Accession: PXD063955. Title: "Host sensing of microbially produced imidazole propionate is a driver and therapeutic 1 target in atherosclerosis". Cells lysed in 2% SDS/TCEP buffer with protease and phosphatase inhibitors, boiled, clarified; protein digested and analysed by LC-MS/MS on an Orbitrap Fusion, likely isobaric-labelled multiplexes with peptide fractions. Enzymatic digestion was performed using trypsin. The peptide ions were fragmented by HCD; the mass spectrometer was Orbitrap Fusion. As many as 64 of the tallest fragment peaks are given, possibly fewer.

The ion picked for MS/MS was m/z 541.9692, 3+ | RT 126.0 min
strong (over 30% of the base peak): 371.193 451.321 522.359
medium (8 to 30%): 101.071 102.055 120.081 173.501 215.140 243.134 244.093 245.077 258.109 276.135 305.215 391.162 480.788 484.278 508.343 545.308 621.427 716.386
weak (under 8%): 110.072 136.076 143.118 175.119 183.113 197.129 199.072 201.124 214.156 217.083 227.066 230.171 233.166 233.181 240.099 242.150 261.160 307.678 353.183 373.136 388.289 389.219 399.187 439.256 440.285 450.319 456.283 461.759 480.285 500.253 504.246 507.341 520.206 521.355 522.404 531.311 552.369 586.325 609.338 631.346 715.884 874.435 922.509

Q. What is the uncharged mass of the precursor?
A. Multiplying (m/z − 1.00728) by 3 gives a neutral mass of 1622.886 Da.

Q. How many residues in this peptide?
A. Number of residues: 11.

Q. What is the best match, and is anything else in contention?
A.
1. LEQLFQDEVAK(+304.21) - 0.99

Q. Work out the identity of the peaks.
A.
- 101.071: immonium Q
- 102.055: immonium E
- 120.081: immonium F
- 214.156: QL-CO internal
- 215.140: a2
- 217.083: DE-CO internal
- 227.066: DE-H2O internal
- 233.166: LF-CO internal
- 240.099: EQ-H2O internal
- 242.150: QL internal
- 243.134: b2
- 244.093: QD internal
- 245.077: DE internal
- 258.109: EQ internal
- 261.160: LF internal
- 276.135: FQ internal
- 305.215: whole tag
- 353.183: b3-H2O
- 371.193: b3
- 373.136: QDE internal
- 389.219: QLF internal
- 391.162: FQD internal
- 451.321: y1
- 456.283: a4
- 484.278: b4
- 504.246: LFQD internal
- 520.206: FQDE internal
- 522.359: y2
- 621.427: y3
- 631.346: b5
- 874.435: b7

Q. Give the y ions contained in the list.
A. y1, y2 and y3.

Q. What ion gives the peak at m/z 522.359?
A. m/z 522.359 is y2: the last 2 residues (AK), charge 1+.